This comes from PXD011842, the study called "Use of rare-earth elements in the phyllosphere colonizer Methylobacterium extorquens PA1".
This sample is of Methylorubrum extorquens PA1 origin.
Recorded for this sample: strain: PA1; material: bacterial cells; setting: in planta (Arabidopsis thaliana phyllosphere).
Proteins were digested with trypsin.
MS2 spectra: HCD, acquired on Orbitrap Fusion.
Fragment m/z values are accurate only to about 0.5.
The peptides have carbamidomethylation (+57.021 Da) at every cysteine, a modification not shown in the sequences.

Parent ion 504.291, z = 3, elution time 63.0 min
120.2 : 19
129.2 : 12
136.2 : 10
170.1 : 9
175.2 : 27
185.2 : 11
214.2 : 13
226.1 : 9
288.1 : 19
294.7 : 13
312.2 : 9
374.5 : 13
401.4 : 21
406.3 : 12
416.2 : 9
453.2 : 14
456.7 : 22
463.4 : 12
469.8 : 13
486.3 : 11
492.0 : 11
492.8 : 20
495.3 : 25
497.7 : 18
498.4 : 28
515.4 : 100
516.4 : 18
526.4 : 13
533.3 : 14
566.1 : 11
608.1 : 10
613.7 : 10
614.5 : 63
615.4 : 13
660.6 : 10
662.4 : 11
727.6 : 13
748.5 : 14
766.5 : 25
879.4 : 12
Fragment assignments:
mz,ion
175.2,y(1) +R
401.4,y(3) +LI
515.4,y(4) +N
614.5,y(5) +V
727.6,y(6) +L
516.4,y(4) 13C
615.4,y(5) 13C
Best candidate: ELASPAGSALVNLIR
Assignment confidence: very high
Modified residues: none | Formula: C66H115N19O21 | Matched intensity: 36% | Backbone bonds with an ion: 5 of 14 | Observed mass: 1509.851 Da | Order not fixed by the main ion series: E1-A9